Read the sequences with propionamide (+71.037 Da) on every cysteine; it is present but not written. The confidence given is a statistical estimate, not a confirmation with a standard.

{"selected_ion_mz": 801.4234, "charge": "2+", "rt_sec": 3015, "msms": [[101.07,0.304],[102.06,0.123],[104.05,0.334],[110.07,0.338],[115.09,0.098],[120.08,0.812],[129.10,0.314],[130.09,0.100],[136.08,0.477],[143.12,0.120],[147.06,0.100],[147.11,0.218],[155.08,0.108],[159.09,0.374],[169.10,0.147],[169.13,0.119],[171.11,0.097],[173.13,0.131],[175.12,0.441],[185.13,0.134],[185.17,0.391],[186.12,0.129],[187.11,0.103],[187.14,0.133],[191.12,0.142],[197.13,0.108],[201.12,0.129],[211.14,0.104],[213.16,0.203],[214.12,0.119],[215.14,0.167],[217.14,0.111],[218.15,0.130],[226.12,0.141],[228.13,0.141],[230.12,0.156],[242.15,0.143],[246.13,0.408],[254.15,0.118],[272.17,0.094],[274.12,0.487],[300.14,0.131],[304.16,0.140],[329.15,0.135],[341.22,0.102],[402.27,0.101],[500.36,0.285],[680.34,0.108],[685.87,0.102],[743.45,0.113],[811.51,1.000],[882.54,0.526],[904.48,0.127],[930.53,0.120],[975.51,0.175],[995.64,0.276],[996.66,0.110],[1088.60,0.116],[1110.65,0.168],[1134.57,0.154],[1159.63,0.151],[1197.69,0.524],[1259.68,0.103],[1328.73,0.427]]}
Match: VCMSDLAPVDLVIR 0.99
Modifications: only the fixed ones | Formula: C69H120N18O21S2 | Calculated mass: 1600.8317 Da | Mass error: +0.4 ppm | Share of listed intensity explained: 33% | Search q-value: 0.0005 | Measured neutral mass: 1600.832 Da
Peak annotations: {"imm M": 104.05, "y1": 175.12, "a2": 246.13, "b2": 274.12, "y4": 500.36, "y7": 811.51, "y8": 882.54, "y10": 1110.65, "y11": 1197.69, "y12": 1328.73}

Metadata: Digestion: trypsin. Spectra were acquired on Q Exactive.